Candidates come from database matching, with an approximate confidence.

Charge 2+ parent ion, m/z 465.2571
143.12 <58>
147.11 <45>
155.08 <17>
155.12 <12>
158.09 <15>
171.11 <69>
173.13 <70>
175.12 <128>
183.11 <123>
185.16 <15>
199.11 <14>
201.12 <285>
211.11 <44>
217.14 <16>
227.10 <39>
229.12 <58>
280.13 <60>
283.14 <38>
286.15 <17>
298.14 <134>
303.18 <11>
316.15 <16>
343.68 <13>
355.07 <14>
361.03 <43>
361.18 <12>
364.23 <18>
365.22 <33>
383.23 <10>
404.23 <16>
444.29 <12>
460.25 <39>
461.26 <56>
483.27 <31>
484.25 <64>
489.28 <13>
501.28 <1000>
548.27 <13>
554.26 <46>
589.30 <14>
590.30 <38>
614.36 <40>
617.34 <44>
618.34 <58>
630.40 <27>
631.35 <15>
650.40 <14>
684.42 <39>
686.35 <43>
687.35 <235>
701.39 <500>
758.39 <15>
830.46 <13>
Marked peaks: 175.12 (y1); 303.18 (y2); 404.23 (y3); 501.28 (y4); 614.36 (y5); 701.39 (y6); 229.12 (b2); 316.15 (b3); 158.09 (y1-NH3); 286.15 (y2-NH3); 483.27 (y4-H2O); 484.25 (y4-NH3); 211.11 (b2-H2O); 298.14 (b3-H2O); 201.12 (a2); 171.11 (internal-PT-CO); 199.11 (internal-PT)
Assignment: EVSLPTQR
Match confidence: 0.99
PTMs: none
Mass error: +2.0 ppm
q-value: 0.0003
Organism: Mus musculus
Observed mass: 928.500 Da
Residues whose order the peaks leave open: E1-V2

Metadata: The sample originates from Mus musculus. Recorded for this sample: material: RNA pull-down eluate from differentiated neuronal cell lysate; extract: desthiobiotinylated RNA affinity purification. For digestion, trypsin was used. Instrument used: Q Exactive HF. Fragments with a clear isotope pattern were recalculated as singly charged ions.